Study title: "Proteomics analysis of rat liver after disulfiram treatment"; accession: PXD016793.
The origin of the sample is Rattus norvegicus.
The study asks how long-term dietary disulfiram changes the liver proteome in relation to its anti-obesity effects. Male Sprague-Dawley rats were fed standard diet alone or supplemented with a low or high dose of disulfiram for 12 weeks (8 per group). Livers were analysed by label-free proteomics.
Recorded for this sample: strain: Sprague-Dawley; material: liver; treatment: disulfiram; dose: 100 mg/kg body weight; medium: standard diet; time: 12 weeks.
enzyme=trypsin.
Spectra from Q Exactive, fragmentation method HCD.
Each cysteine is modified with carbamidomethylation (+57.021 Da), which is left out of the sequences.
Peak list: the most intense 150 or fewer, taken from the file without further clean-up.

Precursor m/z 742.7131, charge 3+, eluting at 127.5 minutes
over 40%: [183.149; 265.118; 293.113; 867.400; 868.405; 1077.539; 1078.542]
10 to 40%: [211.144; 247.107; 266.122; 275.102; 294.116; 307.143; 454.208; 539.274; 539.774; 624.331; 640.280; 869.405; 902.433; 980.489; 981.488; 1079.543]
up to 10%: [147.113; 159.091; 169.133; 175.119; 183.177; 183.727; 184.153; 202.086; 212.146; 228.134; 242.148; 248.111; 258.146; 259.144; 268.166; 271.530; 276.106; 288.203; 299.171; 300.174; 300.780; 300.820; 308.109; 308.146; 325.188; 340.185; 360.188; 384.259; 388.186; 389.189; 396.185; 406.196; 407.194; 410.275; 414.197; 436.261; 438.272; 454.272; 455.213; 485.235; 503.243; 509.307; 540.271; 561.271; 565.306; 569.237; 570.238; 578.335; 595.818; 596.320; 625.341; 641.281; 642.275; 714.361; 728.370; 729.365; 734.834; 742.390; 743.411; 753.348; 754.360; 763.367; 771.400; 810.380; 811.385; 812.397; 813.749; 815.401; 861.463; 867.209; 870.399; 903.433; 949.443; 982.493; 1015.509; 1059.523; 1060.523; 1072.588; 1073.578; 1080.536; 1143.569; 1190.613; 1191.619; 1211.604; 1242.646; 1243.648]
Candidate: LGSPVPSCSVVGAISSYYVQR (high)
Modifications: only the fixed ones | Elemental formula: C98H156N26O31S | Calculated monoisotopic mass: 2225.1151 Da | Matched intensity: 16% | Bond coverage: 9 of 20 | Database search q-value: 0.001 | Source protein: Xylulose kinase (Xylb, Q3MIF4) | Residues: 245-265 | Protein's organism: Rattus norvegicus | Observed mass: 2225.117 Da
Explained peaks:
| m/z | ion |
|---|---|
| 175.119 | y1 |
| 258.146 | b3 |
| 565.306 | y4 |
| 728.370 | y5 |
| 815.401 | y6 |
| 867.400 | b9-H2O |
| 868.405 | b9-H2O iso1 |
| 869.405 | b9-H2O iso2 |
| 902.433 | y7 |
| 903.433 | y7 iso1 |
| 1015.509 | y8 |
| 1143.569 | y10 |
| 1211.604 | b13 |
| 1242.646 | y11 |
| 1243.648 | y11 iso1 |